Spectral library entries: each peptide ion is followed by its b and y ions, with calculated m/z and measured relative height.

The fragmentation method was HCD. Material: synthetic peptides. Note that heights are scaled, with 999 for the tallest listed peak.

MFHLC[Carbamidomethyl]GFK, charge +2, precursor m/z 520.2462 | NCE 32
147.113 466 y1
279.116 60 b2
294.181 696 y2
351.203 138 y3
381.192 999 y6(2+)
416.175 326 b3
454.726 275 y7(2+)
511.233 407 y4
529.259 67 b4
624.317 549 y5
689.290 16 b5
746.311 94 b6
761.376 553 y6
893.380 18 b7
908.445 174 y7

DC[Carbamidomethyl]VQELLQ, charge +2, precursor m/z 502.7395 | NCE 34
147.076 999 y1
260.160 324 y2
276.065 209 b2
373.245 10 y3
375.133 90 b3
503.192 73 b4
632.234 241 b5
745.319 58 b6

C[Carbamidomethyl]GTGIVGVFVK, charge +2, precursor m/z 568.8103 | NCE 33
147.113 395 y1
218.059 536 b2
246.181 333 y2
319.107 558 b3
376.129 187 b4
381.250 14 y7(2+)
393.250 599 y3
489.213 89 b5
492.318 96 y4
549.340 743 y5
588.281 33 b6
645.302 30 b7
648.408 999 y6
744.371 37 b8
761.492 235 y7
818.513 704 y8
891.439 27 b9
919.561 410 y9
976.583 239 y10

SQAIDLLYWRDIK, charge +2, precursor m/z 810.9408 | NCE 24
147.113 339 y1
216.098 524 b2
260.197 999 y2
287.135 780 b3
375.224 52 y3
400.219 227 b4
515.246 389 b5
531.325 205 y4
553.821 76 y8(2+)
628.330 267 b6
667.877 250 y10(2+)
681.346 200 b11(2+)
703.396 552 y11(2+)
717.404 466 y5
737.888 28 b12(2+)
741.414 202 b7
767.425 35 y12(2+)
880.468 702 y6
904.477 118 b8
993.552 377 y7
1090.557 45 b9
1106.636 517 y8
1221.663 595 y9
1246.658 133 b10
1334.747 160 y10
1361.685 885 b11
1405.784 205 y11
1474.769 216 b12

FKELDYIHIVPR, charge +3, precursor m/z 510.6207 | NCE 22
272.172 32 y2
276.171 203 b2
311.195 129 y5(2+)
367.737 11 y6(2+)
371.240 67 y3
405.213 41 b3
449.269 181 y7(2+)
455.239 5 b7(2+)
484.324 121 y4
506.782 76 y8(2+)
518.297 12 b4
523.769 136 b8(2+)
563.324 162 y9(2+)
580.311 39 b9(2+)
621.383 79 y5
627.846 999 y10(2+)
629.845 11 b10(2+)
633.324 74 b5
691.893 55 y11(2+)
734.467 11 y6
796.388 24 b6
897.531 4 y7
909.472 35 b7
1012.557 7 y8
1046.531 3 b8

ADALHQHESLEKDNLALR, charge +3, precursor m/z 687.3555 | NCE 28
175.119 238 y1
187.071 165 b2
258.108 377 b3
359.240 83 y3
415.248 272 y7(2+)
451.709 111 b8(2+)
479.769 75 y8(2+)
495.225 354 b9(2+)
508.251 161 b5
536.311 97 y9(2+)
551.767 74 b10(2+)
579.828 307 y10(2+)
586.367 267 y5
616.289 221 b11(2+)
636.310 142 b6
644.349 184 y11(2+)
680.336 75 b12(2+)
701.394 589 y6
712.878 322 y12(2+)
737.850 262 b13(2+)
773.369 101 b7
776.908 375 y13(2+)
794.871 74 b14(2+)
829.489 379 y7
845.437 999 y14(2+)
851.413 96 b15(2+)
901.979 132 y15(2+)
937.498 198 y16(2+)
958.532 248 y8
1102.528 66 b10
1158.648 93 y10
1231.570 185 b11
1287.690 88 y11

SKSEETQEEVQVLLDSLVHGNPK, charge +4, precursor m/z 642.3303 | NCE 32
147.113 111 y1
216.134 243 b2
244.166 328 y2
276.648 102 y5(2+)
331.653 42 b6(2+)
358.208 70 y3
395.682 42 b7(2+)
415.230 397 y4
426.240 170 y8(2+)
432.209 127 b4
460.204 219 b8(2+)
483.754 356 y9(2+)
524.725 191 b9(2+)
540.296 779 y10(2+)
552.289 602 y5
561.251 258 b5
574.259 52 b10(2+)
596.838 999 y11(2+)
646.372 646 y12(2+)
651.357 372 y6
662.299 162 b6
710.401 279 y13(2+)
759.936 177 y14(2+)
764.441 124 y7
790.358 266 b7
824.457 70 y15(2+)
851.473 360 y8
888.978 94 y16(2+)
919.400 333 b8
966.500 760 y9
1048.443 623 b9
1079.584 441 y10
1147.511 200 b10
1192.668 317 y11
1275.570 92 b11
1291.737 69 y12

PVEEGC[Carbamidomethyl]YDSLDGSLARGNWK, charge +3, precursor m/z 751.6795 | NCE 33
147.113 249 y1
197.128 999 b2
326.171 570 b3
333.192 190 y2
447.235 61 y3
455.214 304 b4
494.770 437 y9(2+)
504.257 159 y4
512.235 98 b5
552.283 171 y10(2+)
608.825 101 y11(2+)
652.341 306 y12(2+)
660.358 118 y5
672.266 216 b6
709.855 233 y13(2+)
731.395 283 y6
791.386 224 y14(2+)
844.479 183 y7
871.402 185 y15(2+)
899.912 697 y16(2+)
931.511 139 y8
950.356 146 b8
964.434 483 y17(2+)
988.532 820 y9
1028.955 831 y18(2+)
1078.489 336 y19(2+)
1103.559 728 y10
1216.643 196 y11
1303.675 303 y12
1418.702 189 y13
1581.766 65 y14

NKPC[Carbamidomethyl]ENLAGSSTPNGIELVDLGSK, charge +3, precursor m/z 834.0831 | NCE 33
147.113 157 y1
234.145 128 y2
243.145 244 b2
291.166 391 y3
372.161 117 b6(2+)
404.250 660 y4
428.703 174 b7(2+)
464.221 74 b8(2+)
492.732 86 b9(2+)
500.229 40 b4
519.277 583 y5
618.346 414 y6
621.340 559 y12(2+)
629.271 72 b5
671.864 71 y13(2+)
731.430 428 y7
743.314 249 b6
856.398 269 b7
860.472 911 y8
927.435 297 b8
973.556 107 y9
984.457 178 b9
1030.578 395 y10
1071.489 116 b10
1144.621 250 y11
1158.521 92 b11
1241.674 999 y12
1259.568 212 b12
1342.721 62 y13

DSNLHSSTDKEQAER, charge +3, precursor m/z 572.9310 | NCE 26
175.119 49 y1
203.066 42 b2
252.132 4 y4(2+)
304.162 20 y2
316.654 13 y5(2+)
317.109 106 b3
375.199 60 y3
380.701 126 y6(2+)
430.193 62 b4
438.215 19 y7(2+)
479.199 5 b9(2+)
488.738 21 y8(2+)
503.257 121 y4
532.254 91 y9(2+)
543.247 20 b10(2+)
567.252 999 b5
575.770 349 y10(2+)
607.768 76 b11(2+)
632.300 154 y5
644.300 523 y11(2+)
654.284 33 b6
671.797 20 b12(2+)
700.842 123 y12(2+)
707.316 8 b13(2+)
741.316 15 b7
757.863 107 y13(2+)
760.395 23 y6
771.837 19 b14(2+)
801.379 11 y14(2+)
842.364 20 b8
875.422 13 y7
957.391 72 b9
976.469 6 y8
1063.501 7 y9
1085.486 14 b10
1150.533 8 y10

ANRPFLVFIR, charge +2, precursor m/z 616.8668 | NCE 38
175.119 733 y1
186.087 149 b2
288.203 64 y2
342.188 409 b3
350.200 36 b6(2+)
399.735 34 b7(2+)
435.271 116 y3
439.241 6 b4
446.276 60 y7(2+)
473.269 12 b8(2+)
524.327 71 y8(2+)
529.811 6 b9(2+)
534.340 161 y4
581.348 28 y9(2+)
586.310 75 b5
647.424 179 y5
699.394 255 b6
794.492 180 y6
798.462 330 b7
891.545 999 y7
945.531 272 b8
1058.615 61 b9

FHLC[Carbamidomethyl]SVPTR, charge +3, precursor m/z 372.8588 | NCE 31
175.119 217 y1
187.113 52 y3(2+)
276.167 63 y2
279.628 3 b4(2+)
285.135 214 b2
373.219 999 y3
398.219 136 b3
472.288 4 y4
558.249 32 b4
645.281 25 b5